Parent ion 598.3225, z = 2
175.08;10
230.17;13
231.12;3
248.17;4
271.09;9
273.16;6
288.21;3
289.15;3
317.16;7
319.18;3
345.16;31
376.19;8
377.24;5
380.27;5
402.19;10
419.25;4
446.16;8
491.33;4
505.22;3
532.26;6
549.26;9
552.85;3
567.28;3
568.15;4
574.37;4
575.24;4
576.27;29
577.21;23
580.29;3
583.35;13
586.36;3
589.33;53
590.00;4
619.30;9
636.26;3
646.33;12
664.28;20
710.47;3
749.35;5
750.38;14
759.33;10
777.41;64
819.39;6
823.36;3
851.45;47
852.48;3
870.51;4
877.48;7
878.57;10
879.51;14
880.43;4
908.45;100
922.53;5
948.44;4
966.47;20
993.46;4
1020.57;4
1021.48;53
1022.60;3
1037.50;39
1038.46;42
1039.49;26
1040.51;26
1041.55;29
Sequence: [TMT6plex]-DTMSLMIR (prob. 99%)
PTMs: a TMT 6/10/11-plex tag on the N-terminus; Chemical formula: C47[13C]4H91N12[15N]O15S2; Calculated monoisotopic mass: 1194.6304 Da; Matched intensity: 58%; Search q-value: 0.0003
Ions assigned:
175.08;10 = y1
230.17;13 = none
231.12;3 = none
248.17;4 = none
271.09;9 = y2-NH3
273.16;6 = none
288.21;3 = y2
289.15;3 = none
317.16;7 = a1
319.18;3 = none
345.16;31 = b1
376.19;8 = none
377.24;5 = none
380.27;5 = none
402.19;10 = y3-NH3
419.25;4 = y3
446.16;8 = b2
491.33;4 = none
505.22;3 = none
532.26;6 = y4
549.26;9 = a3
552.85;3 = none
567.28;3 = none
568.15;4 = none
574.37;4 = none
575.24;4 = none
576.27;29 = none
577.21;23 = b3
580.29;3 = none
583.35;13 = none
586.36;3 = none
589.33;53 = p-H2O^2+
590.00;4 = none
619.30;9 = y5
636.26;3 = a4
646.33;12 = b4-H2O
664.28;20 = b4
710.47;3 = none
749.35;5 = a5
750.38;14 = y6
759.33;10 = b5-H2O
777.41;64 = b5
819.39;6 = none
823.36;3 = none
851.45;47 = y7
852.48;3 = y7 M+1
870.51;4 = none
877.48;7 = none
878.57;10 = none
879.51;14 = none
880.43;4 = none
908.45;100 = b6
922.53;5 = none
948.44;4 = none
966.47;20 = none
993.46;4 = a7
1020.57;4 = none
1021.48;53 = b7
1022.60;3 = b7 M+1
1037.50;39 = none
1038.46;42 = none
1039.49;26 = none
1040.51;26 = none
1041.55;29 = none

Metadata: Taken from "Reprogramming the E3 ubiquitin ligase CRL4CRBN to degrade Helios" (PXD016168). The sample originates from Homo sapiens. The protease used was trypsin. The measurements used Orbitrap Fusion Lumos as the mass spectrometer and CID for fragmentation. MS2 resolution: low (0.5 m/z tolerance).